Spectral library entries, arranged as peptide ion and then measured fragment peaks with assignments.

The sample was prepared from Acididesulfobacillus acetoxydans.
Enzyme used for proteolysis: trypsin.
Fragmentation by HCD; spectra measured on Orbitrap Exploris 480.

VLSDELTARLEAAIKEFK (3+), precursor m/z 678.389
101.224 4
101.281 5
102.056 4 imm(E)
104.053 8
110.073 6
119.289 2
120.081 5 imm(F)
129.103 20 y1-18
136.076 3
147.114 4 y1
159.078 4
173.129 3 internal-LS-28
175.120 3
185.166 56 a2
186.125 3
199.184 3
201.126 4 internal-LS
213.161 22 b2
294.184 8 y2
299.206 3
332.111 4 internal-SDE
370.932 2
405.217 6 y3-18
423.225 5 y3
430.244 3
430.551 2
474.305 3
492.233 5
551.318 5 y4
563.278 3
579.292 3
594.732 3
624.329 3
634.316 7
645.688 4
655.352 4
688.907 6 y12^2
689.399 4
723.396 4
745.442 10 y13^2
761.092 3
764.409 10
765.366 3
806.475 4 y7
809.969 12 y14^2
838.443 7
838.959 3
851.466 4
852.143 3
867.482 16 y15^2
886.473 5
889.497 4
901.991 4 y16-18^2
902.494 10 y16-17^2
910.998 100 y16^2
958.517 3
959.038 3 y17-17^2
967.540 22 y17^2
1043.545 4
1057.570 3
1070.611 3
1270.665 7
1398.756 5
1527.806 4
Chance of being right: 0.99

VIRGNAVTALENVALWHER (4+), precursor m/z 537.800
102.056 18 imm(E)
120.081 12
129.103 31
136.077 29
143.119 18
173.093 20
175.120 26 y1
194.491 11
228.135 13
229.120 15
249.160 13
289.166 24
341.724 23
376.196 42
441.227 15 y3
455.746 13 y7^2
475.265 72
507.794 13
547.300 15
568.796 10
577.305 14 y9^2
577.794 15
583.376 17
588.349 64
589.346 22
595.366 15
611.368 84 b6
618.976 14
624.992 15
625.828 13
627.307 32 y4
633.835 16 y10^2
658.362 18
710.435 21 b7
719.876 32 y12^2
721.920 13
724.403 21
740.390 29 y5
804.397 13
811.423 51 y6
816.457 16
834.447 19
910.474 100
1023.551 45
Chance of being right: 0.99